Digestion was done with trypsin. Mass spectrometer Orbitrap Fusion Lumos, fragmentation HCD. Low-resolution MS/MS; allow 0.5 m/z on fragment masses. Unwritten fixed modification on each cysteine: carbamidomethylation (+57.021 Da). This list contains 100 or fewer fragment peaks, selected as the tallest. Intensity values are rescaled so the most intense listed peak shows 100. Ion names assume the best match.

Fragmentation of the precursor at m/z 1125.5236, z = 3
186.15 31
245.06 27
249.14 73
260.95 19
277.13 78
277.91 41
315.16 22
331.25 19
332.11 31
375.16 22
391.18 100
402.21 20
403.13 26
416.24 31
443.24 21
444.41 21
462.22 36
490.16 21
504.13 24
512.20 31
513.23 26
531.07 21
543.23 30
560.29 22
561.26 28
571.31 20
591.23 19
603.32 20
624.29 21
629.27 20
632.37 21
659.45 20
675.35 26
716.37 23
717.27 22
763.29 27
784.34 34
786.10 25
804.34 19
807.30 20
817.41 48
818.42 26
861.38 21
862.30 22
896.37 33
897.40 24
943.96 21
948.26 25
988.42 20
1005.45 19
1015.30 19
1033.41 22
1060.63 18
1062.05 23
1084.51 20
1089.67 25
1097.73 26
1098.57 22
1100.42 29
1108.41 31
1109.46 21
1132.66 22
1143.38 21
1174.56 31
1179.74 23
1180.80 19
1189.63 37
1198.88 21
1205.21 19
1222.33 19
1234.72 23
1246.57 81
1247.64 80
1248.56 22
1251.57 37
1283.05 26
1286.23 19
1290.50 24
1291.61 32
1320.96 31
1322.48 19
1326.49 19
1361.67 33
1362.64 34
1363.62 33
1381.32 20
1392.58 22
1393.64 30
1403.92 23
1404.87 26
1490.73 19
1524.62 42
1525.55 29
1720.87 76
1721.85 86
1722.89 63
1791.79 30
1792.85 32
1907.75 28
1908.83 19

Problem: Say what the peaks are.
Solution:
* 375.16 = y3 +VEK
* 512.20 = y4 +H
* 659.45 = y5 +F
* 716.37 = y6 +G
* 817.41 = y7 +T
* 1132.66 = y10 +SEV
* 1189.63 = y11 +G
* 1246.57 = y12 +G
* 1361.67 = y13 +D
* 1524.62 = y14 +Y
* 1720.87 = y16 +PV
* 1791.79 = y17 +A
* 896.37 = y17++
* 1097.73 = y20++ +TWD
* 1291.61 = y24++
* 1392.58 = y26++ +SD
* 277.13 = b2 +IY
* 391.18 = b3 +N
* 490.16 = b4 +V
* 591.23 = b5 +T
* 1084.51 = b20-H2O++
* 249.14 = a2
* 462.22 = a4
* 861.38 = y16++ or y24+++
* 818.42 = y7 iso1
* 1247.64 = y12 iso1
* 1362.64 = y13 iso1
* 1525.55 = y14 iso1
* 1721.85 = y16 iso1
* 1792.85 = y17 iso1

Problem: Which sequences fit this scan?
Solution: IYNVTSDGMSLTWDAPVYDGGSEVTGFHVEK (0.99)